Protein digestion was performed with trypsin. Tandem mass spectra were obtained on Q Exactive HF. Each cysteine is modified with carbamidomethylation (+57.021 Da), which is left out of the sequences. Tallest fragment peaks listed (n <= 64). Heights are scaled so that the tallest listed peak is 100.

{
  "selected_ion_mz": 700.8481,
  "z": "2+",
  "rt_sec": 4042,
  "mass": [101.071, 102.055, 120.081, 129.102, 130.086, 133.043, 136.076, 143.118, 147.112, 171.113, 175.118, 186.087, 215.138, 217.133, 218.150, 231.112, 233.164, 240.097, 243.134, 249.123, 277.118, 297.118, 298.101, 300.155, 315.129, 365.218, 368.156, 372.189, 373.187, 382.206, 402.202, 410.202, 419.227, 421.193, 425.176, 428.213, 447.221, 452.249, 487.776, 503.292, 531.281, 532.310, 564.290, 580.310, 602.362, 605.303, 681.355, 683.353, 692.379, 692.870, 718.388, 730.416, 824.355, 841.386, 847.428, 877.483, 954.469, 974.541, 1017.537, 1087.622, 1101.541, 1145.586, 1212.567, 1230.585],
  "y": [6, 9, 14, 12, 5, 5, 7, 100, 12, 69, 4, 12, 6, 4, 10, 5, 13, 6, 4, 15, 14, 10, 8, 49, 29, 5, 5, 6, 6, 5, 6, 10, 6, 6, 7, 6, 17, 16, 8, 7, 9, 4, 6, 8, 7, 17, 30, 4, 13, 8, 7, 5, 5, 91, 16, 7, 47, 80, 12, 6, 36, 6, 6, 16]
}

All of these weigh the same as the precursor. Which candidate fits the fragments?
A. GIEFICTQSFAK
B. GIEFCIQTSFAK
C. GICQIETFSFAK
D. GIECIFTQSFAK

A
A count of matched b and y ions gives 14 for A, 11 for B, 6 for C and 10 for D.

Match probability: 99%
What each peak is: immonium Q 101.071; immonium E 102.055; immonium F 120.081; y1-H2O 129.102; y1-NH3 130.086; immonium C(cam) 133.043; a2 143.118; y1 147.112; b2 171.113; internal IE-CO 215.138; y2 218.150; internal IE 243.134; internal EF-CO 249.123; internal EF 277.118; b3 300.155; y3 365.218; a4 419.227; y7^2+ 421.193; b4 447.221; y4 452.249; y5 580.310; y6 681.355; y7-NH3 824.355; y7 841.386; y8 954.469; y9 1101.541; y10-H2O 1212.567; y10 1230.585